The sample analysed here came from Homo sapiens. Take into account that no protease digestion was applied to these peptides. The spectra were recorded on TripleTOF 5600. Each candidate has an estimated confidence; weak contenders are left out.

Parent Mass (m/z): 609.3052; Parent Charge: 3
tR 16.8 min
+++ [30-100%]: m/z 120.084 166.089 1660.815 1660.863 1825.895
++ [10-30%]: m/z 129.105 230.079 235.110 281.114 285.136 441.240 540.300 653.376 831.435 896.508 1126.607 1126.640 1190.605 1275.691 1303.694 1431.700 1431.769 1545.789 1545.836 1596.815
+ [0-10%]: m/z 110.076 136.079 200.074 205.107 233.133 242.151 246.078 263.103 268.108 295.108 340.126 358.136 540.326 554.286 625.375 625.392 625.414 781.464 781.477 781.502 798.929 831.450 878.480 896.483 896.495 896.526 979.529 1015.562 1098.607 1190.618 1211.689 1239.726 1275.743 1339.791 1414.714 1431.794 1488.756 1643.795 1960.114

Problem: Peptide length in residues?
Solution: 15 residues.

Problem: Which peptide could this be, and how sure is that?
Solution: FHRVIKDFM(+15.99)IQGGDF - 99%

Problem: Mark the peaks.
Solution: {"y1": 166.089, "y2-H2O": 263.103, "y2": 281.114, "b2": 285.136, "int(QGGD)": 358.136, "b3": 441.240, "b4": 540.300, "a5": 625.392, "b5": 653.376, "b6": 781.477, "b7": 896.508, "b9-CH4SO": 1126.607, "b9": 1190.618, "a10": 1275.691, "b10": 1303.694, "b11-NH3": 1414.714, "b11": 1431.769, "b12": 1488.756, "b13": 1545.789, "b14-CH4SO": 1596.815, "b14-NH3": 1643.795, "b14": 1660.815, "prec": 1825.895}

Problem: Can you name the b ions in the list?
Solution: b2, b3, b4, b5, b6, b7, b9, b10, b11, b12, b13 and b14.